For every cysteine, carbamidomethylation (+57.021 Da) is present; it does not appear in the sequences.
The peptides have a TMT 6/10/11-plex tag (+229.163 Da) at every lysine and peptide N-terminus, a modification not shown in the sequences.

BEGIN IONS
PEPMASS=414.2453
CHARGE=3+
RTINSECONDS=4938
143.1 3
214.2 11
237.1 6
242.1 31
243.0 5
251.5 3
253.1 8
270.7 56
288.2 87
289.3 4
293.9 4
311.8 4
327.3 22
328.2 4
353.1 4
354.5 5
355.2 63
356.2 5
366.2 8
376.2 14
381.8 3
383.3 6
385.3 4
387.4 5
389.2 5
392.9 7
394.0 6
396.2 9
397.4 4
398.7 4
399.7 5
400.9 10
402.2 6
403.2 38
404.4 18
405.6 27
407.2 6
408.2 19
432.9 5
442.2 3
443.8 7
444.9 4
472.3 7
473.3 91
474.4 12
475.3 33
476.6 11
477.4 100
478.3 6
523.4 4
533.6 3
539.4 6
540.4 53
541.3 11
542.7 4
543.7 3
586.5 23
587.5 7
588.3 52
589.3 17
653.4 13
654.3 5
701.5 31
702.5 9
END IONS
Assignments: 288.2 y2, 403.2 y3, 540.4 y4, 270.7 y4++, 653.4 y5, 327.3 y5++, 475.3 b3, 588.3 b4, 701.5 b5, 477.4 b7++, 385.3 y3-H2O, 376.2 a2, 541.3 y4 13C, 589.3 b4 13C, 654.3 y5 13C, 702.5 b5 13C
Sequence: SSALLHDLR
Assignment confidence: very strong, 99%
Mods: only the fixed ones
Elemental formula: C51[13C]4H94N15[15N]O16
Calculated monoisotopic mass: 1239.7138 Da
Precursor error: +0.2 ppm
Share of listed intensity explained: 52%
Protein match: MAP kinase-activating death domain protein (MADD, Q8WXG6)
Position in protein: 237-245
Observed mass: 1239.714 Da
Order taken from the database: S1-A3, L8-R9

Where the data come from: Source organism: Homo sapiens. Proteolysis was carried out with trypsin. MS instrument: Orbitrap Fusion | fragmentation: CID. Fragments were measured at unit resolution, so match them within 0.5 m/z.